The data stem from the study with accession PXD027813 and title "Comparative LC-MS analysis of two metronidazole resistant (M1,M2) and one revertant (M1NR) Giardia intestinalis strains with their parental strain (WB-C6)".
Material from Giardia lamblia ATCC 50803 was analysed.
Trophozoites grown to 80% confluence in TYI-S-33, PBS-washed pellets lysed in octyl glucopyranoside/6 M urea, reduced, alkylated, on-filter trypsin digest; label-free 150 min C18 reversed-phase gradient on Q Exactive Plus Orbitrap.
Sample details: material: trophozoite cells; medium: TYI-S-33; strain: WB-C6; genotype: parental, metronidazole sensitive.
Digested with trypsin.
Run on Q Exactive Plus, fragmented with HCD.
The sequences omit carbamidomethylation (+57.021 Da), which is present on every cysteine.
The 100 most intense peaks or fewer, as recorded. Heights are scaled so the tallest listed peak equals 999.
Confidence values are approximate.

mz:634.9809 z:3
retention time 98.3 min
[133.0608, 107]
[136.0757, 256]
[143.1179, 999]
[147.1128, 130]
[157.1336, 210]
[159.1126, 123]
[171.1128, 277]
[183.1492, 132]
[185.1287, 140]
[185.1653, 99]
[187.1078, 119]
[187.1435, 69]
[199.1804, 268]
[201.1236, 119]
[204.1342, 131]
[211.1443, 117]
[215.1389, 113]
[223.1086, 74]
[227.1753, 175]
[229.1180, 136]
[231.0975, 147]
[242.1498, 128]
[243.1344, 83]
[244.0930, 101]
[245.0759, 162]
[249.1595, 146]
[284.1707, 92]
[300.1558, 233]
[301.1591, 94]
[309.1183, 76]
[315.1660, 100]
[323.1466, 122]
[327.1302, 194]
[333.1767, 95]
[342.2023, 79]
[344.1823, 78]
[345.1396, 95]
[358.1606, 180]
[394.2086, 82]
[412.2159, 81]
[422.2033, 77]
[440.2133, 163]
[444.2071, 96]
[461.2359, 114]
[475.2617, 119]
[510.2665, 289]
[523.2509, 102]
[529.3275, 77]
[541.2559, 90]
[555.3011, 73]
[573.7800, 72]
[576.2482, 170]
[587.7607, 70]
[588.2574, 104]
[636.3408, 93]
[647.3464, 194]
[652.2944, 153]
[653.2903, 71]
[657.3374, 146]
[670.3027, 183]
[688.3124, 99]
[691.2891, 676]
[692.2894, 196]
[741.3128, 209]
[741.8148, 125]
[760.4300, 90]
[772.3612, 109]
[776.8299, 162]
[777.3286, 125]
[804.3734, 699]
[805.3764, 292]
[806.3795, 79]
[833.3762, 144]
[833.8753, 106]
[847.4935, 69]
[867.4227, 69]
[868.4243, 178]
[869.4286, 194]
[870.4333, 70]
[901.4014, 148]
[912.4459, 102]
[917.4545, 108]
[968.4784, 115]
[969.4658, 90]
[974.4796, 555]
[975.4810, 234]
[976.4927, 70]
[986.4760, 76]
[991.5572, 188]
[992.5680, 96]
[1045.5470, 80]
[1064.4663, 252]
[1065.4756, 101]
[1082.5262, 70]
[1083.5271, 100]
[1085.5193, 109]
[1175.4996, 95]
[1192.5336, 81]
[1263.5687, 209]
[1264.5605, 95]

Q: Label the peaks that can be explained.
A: 147.1128: y1; 187.1078: y2-17; 204.1342: y2; 244.0930: b2; 315.1660: y3-18; 327.1302: b3-18; 333.1767: y3; 342.2023: int LLD; 344.1823: int ITE; 345.1396: b3; 440.2133: b4-18; 444.2071: y4-17; 461.2359: y4; 541.2559: b5-18; 670.3027: b6-18; 688.3124: b6; 691.2891: y6; 692.2894: y6 isotope; 804.3734: y7; 805.3764: y7 isotope; 806.3795: y7 2nd isotope; 917.4545: y8; 974.4796: y9; 975.4810: y9 isotope; 976.4927: y9 2nd isotope; 986.4760: b9; 1082.5262: b10-17; 1085.5193: y10-17

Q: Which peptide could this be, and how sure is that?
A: ENTITELQGLLDDQEGK (secure)

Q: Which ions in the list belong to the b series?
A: b2, b3, b6 and b9.